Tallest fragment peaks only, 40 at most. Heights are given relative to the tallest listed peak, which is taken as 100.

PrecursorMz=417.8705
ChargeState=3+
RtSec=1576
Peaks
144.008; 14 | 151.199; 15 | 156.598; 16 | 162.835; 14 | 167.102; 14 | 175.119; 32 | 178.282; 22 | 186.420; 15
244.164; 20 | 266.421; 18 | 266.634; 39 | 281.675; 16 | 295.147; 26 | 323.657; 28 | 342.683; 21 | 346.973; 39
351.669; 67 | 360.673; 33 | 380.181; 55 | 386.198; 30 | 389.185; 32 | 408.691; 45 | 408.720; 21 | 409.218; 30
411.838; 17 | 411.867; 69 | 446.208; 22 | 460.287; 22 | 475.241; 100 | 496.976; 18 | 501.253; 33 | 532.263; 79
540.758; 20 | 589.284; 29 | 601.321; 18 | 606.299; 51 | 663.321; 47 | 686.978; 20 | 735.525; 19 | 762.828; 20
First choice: SYR[+28.0313]GGGGGGGGWR
Conf.: strong, 85%
Lower-ranked matches: none found
Chemical formula: C53H78N20O16
Precursor mass error: -0.6 ppm
Share of listed intensity explained: 63%
Species: Mus musculus
Neutral mass: 1250.590 Da
Stretches of unproven order: S1-Y2, R3-G6
Annotated peaks: 175.119 y1, 266.634 y5 2+, 295.147 y6 2+, 323.657 y7 2+, 351.669 b8-H2O 2+, 360.673 b8 2+, 380.181 b9-H2O 2+, 389.185 b9 2+, 408.691 b10-H2O 2+, 411.867 prec-H2O 3+, 446.208 b11 2+, 475.241 y4, 501.253 y11 2+, 532.263 y5, 589.284 y6, 606.299 b6, 663.321 b7

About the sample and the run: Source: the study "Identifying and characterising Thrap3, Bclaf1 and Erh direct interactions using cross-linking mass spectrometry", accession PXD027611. Sampled organism(s): Mus musculus. Sample details: strain: mouse embryonic stem cells; material: nuclear extract; treatment: DSSO cross-linking; extract: anti-ARID1A immunoprecipitation, high-pH reversed-phase fractionated. Digestion of the proteins employed trypsin. How were the spectra acquired? On Orbitrap Fusion Lumos, using CID.